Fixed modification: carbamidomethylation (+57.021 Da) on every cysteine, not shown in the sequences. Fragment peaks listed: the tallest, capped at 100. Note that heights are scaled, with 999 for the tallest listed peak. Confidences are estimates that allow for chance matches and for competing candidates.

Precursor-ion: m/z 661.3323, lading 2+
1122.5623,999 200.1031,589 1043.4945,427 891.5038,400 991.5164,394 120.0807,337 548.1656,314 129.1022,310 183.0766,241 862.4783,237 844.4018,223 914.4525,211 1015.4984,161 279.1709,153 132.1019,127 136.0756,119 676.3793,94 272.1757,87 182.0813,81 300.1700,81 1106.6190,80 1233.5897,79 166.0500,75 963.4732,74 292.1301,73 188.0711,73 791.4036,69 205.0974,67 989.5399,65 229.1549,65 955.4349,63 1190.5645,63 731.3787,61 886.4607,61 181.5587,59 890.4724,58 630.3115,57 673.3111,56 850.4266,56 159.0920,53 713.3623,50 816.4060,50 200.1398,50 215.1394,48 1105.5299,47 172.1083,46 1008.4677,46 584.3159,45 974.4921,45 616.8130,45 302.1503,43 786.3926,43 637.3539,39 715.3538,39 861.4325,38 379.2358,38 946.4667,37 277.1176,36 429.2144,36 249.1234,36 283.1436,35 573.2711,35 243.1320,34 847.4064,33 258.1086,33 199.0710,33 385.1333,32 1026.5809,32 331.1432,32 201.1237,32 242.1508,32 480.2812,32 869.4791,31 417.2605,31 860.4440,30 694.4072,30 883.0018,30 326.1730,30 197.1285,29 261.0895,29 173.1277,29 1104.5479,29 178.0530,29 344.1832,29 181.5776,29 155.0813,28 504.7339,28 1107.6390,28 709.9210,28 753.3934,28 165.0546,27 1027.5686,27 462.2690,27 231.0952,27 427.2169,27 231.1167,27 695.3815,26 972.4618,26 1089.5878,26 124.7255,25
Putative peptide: AQMEGRLQEFL
Assignment confidence: secure, 99%
PTMs: none; Intensity explained: 51%; Bonds covered: 8 of 10; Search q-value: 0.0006; Source protein: Microtubule-associated serine/threonine-protein kinase 3 (MAST3, O60307); Protein positions: 185-195
Peak labels:
ion	m/z
y9	1122.5623
b2	200.1031
b9	1043.4945
y8	991.5164
imm F	120.0807
b2-NH3	183.0766
y7	862.4783
b8	914.4525
a9	1015.4984
y2	279.1709
y1	132.1019
y10-NH3	1233.5897
b10	1190.5645
a8	886.4607
b6	673.3111
y9-NH3	1105.5299
a2	172.1083
y8-NH3	974.4921
y10-H2O²⁺	616.8130
b7	786.3926
int. EF	277.1176
int. EF-CO	249.1234
int. QE	258.1086
b3	331.1432
int. LQ	242.1508
int. ME	261.0895
y9-H2O	1104.5479

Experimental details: Sampled organism(s): Homo sapiens. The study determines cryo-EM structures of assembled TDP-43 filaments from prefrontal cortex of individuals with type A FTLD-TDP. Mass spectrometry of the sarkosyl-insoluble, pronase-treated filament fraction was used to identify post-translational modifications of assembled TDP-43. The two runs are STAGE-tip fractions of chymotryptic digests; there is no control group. The proteins had been digested by chymotrypsin. Data were collected with HCD fragmentation on Orbitrap Eclipse.